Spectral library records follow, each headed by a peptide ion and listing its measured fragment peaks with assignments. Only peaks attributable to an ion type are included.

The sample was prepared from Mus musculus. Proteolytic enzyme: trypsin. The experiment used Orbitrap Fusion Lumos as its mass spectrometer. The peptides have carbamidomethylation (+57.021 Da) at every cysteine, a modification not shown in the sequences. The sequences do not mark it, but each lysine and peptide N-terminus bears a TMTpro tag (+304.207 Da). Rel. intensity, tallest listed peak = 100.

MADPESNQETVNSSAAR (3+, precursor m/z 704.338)
- 158.092 | 5 <y(1)-NH3>
- 173.128 | 2 <int. TV-CO>
- 175.118 | 17 <y(1)>
- 199.107 | 4 <int. PE-CO>
- 201.123 | 2 <int. TV>
- 202.082 | 6 <int. SN>
- 213.086 | 3 <int. DP>
- 227.102 | 8 <int. PE>
- 229.129 | 3 <y(2)-NH3>
- 230.113 | 2 <int. SAA>
- 243.108 | 2 <int. NQ>
- 246.156 | 3 <y(2)>
- 258.108 | 2 <int. QE>
- 296.123 | 4 <int. PES-H2O>
- 300.166 | 2 <y(3)-NH3>
- 305.214 | 9 <intact tag>
- 314.134 | 2 <int. PES>
- 317.193 | 2 <y(3)>
- 404.225 | 3 <y(4)>
- 408.259 | 2 <a(1)>
- 436.254 | 17 <b(1)>
- 491.256 | 7 <y(5)>
- 507.291 | 14 <b(2)>
- 587.289 | 2 <y(6)-H2O>
- 588.273 | 9 <y(6)-NH3>
- 605.299 | 24 <y(6)>
- 622.318 | 100 <b(3)>
- 687.340 | 2 <y(7)-NH3>
- 719.371 | 4 <b(4)>
- 787.405 | 2 <y(8)-H2O>
- 805.415 | 32 <y(8)>
- 820.417 | 3 <a(5)>
- 848.413 | 15 <b(5)>
- 916.448 | 5 <y(9)-H2O>
- 917.437 | 6 <b(6)-H2O>
- 934.454 | 24 <y(9)>
- 1044.505 | 3 <y(10)-H2O>
- 1045.490 | 3 <y(10)-NH3>
- 1049.484 | 2 <b(7)>
- 1062.514 | 4 <y(10)>
- 1176.555 | 2 <y(11)>
- 1263.590 | 3 <y(12)>
Posterior probability: 99%

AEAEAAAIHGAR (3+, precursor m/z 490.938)
- 110.071 | 54 <Imm-H>
- 158.092 | 9 <y(1)-NH3>
- 175.118 | 30 <y(1)>
- 195.087 | 13 <int. HG>
- 201.086 | 9 <int. EA>
- 220.621 | 34 <y(4)++>
- 266.124 | 6 <int. HGA>
- 286.150 | 5 <y(3)-NH3>
- 303.177 | 38 <y(3)>
- 305.214 | 27 <intact tag>
- 322.187 | 6 <int. AIH>
- 348.256 | 10 <a(1)>
- 376.251 | 42 <b(1)>
- 423.209 | 18 <y(4)-NH3>
- 440.235 | 59 <y(4)>
- 477.298 | 9 <a(2)>
- 505.293 | 75 <b(2)>
- 548.335 | 10 <a(3)>
- 553.319 | 34 <y(5)>
- 576.330 | 77 <b(3)>
- 624.356 | 43 <y(6)>
- 677.376 | 15 <a(4)>
- 695.393 | 32 <y(7)>
- 705.372 | 100 <b(4)>
- 766.429 | 22 <y(8)>
- 776.409 | 39 <b(5)>
- 847.445 | 21 <b(6)>
- 895.471 | 7 <y(9)>
- 918.482 | 11 <b(7)>
- 966.507 | 6 <y(10)>
Posterior probability: 99%

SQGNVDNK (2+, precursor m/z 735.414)
- 300.130 | 6 <int. QGN>
- 305.214 | 79 <intact tag>
- 364.251 | 18 <a(1)>
- 392.246 | 63 <b(1)>
- 451.319 | 46 <y(1)>
- 492.309 | 15 <a(2)>
- 502.293 | 12 <b(2)-H2O>
- 520.304 | 33 <b(2)>
- 548.336 | 11 <y(2)-NH3>
- 565.362 | 100 <y(2)>
- 577.326 | 23 <b(3)>
- 662.377 | 5 <y(3)-H2O>
- 663.372 | 24 <a(4)>
- 674.342 | 5 <b(4)-NH3>
- 680.389 | 46 <y(3)>
- 691.369 | 86 <b(4)>
- 726.900 | 5 <p-NH3++>
- 762.441 | 28 <a(5)>
- 779.457 | 23 <y(4)>
- 790.436 | 34 <b(5)>
- 876.471 | 6 <y(5)-NH3>
- 888.437 | 11 <b(6)-NH3>
- 893.500 | 8 <y(5)>
- 905.463 | 75 <b(6)>
- 950.522 | 29 <y(6)>
- 991.512 | 6 <a(7)>
- 1019.506 | 26 <b(7)>
- 1061.553 | 11 <y(7)-NH3>
- 1078.579 | 8 <y(7)>
Posterior probability: 99%

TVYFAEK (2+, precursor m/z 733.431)
- 120.080 | 17 <Imm-F>
- 136.075 | 30 <Imm-Y>
- 305.213 | 80 <intact tag>
- 378.266 | 32 <a(1)>
- 406.261 | 100 <b(1)>
- 451.319 | 46 <y(1)>
- 477.334 | 16 <a(2)>
- 487.320 | 14 <b(2)-H2O>
- 505.329 | 65 <b(2)>
- 562.349 | 22 <y(2)-H2O>
- 580.360 | 17 <y(2)>
- 640.396 | 31 <a(3)>
- 651.398 | 30 <y(3)>
- 668.392 | 64 <b(3)>
- 798.464 | 24 <y(4)>
- 815.459 | 40 <b(4)>
- 961.528 | 14 <y(5)>
- 1060.589 | 13 <y(6)>
Posterior probability: 99%